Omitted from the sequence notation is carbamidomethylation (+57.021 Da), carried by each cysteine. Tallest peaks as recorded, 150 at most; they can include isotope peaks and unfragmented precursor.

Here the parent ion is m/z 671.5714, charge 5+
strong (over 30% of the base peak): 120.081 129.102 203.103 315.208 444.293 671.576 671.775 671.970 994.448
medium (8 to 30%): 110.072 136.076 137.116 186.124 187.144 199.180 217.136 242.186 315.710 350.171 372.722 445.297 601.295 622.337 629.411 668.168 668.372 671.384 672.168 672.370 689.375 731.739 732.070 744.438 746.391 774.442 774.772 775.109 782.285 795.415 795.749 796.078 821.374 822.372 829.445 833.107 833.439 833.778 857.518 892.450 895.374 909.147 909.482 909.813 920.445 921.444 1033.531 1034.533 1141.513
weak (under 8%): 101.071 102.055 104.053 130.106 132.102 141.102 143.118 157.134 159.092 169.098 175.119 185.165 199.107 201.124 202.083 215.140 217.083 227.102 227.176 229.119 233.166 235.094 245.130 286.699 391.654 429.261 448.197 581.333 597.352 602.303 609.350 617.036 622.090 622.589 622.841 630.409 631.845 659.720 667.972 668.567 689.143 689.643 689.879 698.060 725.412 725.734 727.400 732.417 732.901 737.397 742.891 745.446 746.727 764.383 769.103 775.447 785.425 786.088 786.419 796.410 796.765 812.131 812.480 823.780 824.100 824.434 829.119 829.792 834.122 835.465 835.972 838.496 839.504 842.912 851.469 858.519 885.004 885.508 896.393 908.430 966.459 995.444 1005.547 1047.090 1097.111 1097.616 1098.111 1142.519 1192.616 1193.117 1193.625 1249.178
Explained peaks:
* 175.119 = y1 +R
* 444.293 = y4 +GVL
* 286.699 = y5++ +K
* 629.411 = y6 +G
* 315.208 = y6++
* 744.438 = y7 +D
* 372.722 = y7++
* 857.518 = y8 +I
* 429.261 = y8++
* 839.504 = y15++
* 659.720 = y18+++ +EGI
* 698.060 = y19+++ +D
* 1097.111 = y20++ +T
* 731.739 = y20+++
* 774.442 = y21+++ +K
* 812.131 = y22+++ +L
* 601.295 = b5
* 821.374 = b7 +YG
* 920.445 = b8 +V
* 1033.531 = b9 +L
* 631.845 = b11++ +KT
* 746.391 = b20+++
* 1192.616 = b21++ +F
* 795.415 = b21+++
* 833.107 = b22+++ +I
* 909.147 = b24+++ +ID
* 892.450 = a8
* 667.972 = precursor-H2O^5
* 668.168 = precursor-NH3^5
* 102.055 = immonium E
* 120.081 = immonium F
* 136.076 = immonium Y
* 315.710 = y6++ isotope
* 445.297 = y4 isotope
* 602.303 = b5 isotope
* 630.409 = y6 isotope
* 668.372 = precursor-NH3^5 isotope
* 668.567 = precursor-NH3^5 2nd isotope
* 732.070 = y20+++ isotope
* 745.446 = y7 isotope
* 746.727 = b20+++ isotope
* 774.772 = y21+++ isotope
* 775.109 = y21+++ 2nd isotope
* 775.447 = y21+++ 3rd isotope
* 795.749 = b21+++ isotope
* 796.078 = b21+++ 2nd isotope
* 796.410 = b21+++ 3rd isotope
* 822.372 = b7 isotope
* 833.439 = b22+++ isotope
* 833.778 = b22+++ 2nd isotope
* 858.519 = y8 isotope
* 909.482 = b24+++ isotope
* 909.813 = b24+++ 2nd isotope
* 921.444 = b8 isotope
* 1034.533 = b9 isotope
* 1097.616 = y20++ isotope
* 1098.111 = y20++ 2nd isotope
* 1193.117 = b21++ isotope
* 1193.625 = b21++ 2nd isotope
Likeliest peptide: RLSEDYGVLKTDEGIAYRGLFIIDGKGVLR [very likely]
Chemical formula: C151H245N41O45
Mass error: +1.9 ppm
Explained intensity: 43%
Species: Homo sapiens
Precursor neutral mass: 3352.821 Da
Order not shown by the fragments: R1-D5, Y6-G7, E13-I15, A16-L20, G27-L29

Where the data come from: Sample origin: Homo sapiens. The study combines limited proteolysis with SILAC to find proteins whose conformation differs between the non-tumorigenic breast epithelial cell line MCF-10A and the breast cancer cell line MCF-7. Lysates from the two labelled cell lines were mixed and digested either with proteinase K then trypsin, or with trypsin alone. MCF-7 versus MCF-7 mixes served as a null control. Experimental condition: strain: MCF-7; material: cell lysate; method: SILAC, Q Exactive; silac pair: MCF-7 vs MCF-7 control. Digestion protease: trypsin. Fragmentation technique: HCD.